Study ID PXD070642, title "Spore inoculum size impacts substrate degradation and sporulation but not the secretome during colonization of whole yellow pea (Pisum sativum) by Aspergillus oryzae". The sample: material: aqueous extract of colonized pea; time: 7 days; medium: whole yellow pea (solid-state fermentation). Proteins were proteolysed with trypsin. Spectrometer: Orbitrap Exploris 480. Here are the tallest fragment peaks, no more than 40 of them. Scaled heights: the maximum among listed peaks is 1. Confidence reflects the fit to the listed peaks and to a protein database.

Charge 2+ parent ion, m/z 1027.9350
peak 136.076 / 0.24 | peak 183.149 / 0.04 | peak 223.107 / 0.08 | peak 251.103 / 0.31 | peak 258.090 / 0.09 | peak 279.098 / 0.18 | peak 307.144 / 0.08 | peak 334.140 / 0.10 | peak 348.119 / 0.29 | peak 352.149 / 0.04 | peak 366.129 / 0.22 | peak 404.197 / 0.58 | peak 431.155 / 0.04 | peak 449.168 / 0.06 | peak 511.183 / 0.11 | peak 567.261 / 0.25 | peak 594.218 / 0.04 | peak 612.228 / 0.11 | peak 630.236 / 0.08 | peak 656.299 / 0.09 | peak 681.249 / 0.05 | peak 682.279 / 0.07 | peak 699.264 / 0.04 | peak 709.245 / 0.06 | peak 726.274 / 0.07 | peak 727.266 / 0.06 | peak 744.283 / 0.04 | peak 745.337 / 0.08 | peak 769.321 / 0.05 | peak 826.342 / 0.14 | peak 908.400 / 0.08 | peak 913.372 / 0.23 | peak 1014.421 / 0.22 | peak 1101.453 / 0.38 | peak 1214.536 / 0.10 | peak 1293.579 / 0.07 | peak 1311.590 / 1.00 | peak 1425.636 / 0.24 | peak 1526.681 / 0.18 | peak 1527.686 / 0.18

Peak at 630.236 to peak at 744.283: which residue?
Observed 114.047, residue mass 114.043, matched to asparagine (N).

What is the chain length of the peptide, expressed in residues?
It has 18 residues.

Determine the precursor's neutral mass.
2053.855 Da, obtained as 2 × (m/z − 1.00728).

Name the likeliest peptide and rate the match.
* DYSYTNPLSTSGSDYPC[+57.0215]K (prob. 0.99)

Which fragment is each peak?
y2: 307.144
y3: 404.197
y4: 567.261
y6: 769.321
y7: 826.342
y8: 913.372
y9: 1014.421
y10: 1101.453
y11: 1214.536
y12: 1311.590
y12++: 656.299
y13: 1425.636
y14: 1526.681
b2: 279.098
b3: 366.129
b5: 630.236
b6: 744.283
y12-H2O: 1293.579
b3-H2O: 348.119
b4-H2O: 511.183
b5-H2O: 612.228
b6-H2O: 726.274
a2: 251.103
PC[+57.0215] internal: 258.090
SYT-H2O internal: 334.140
SYT internal: 352.149
Y immonium: 136.076
y14 isotope: 1527.686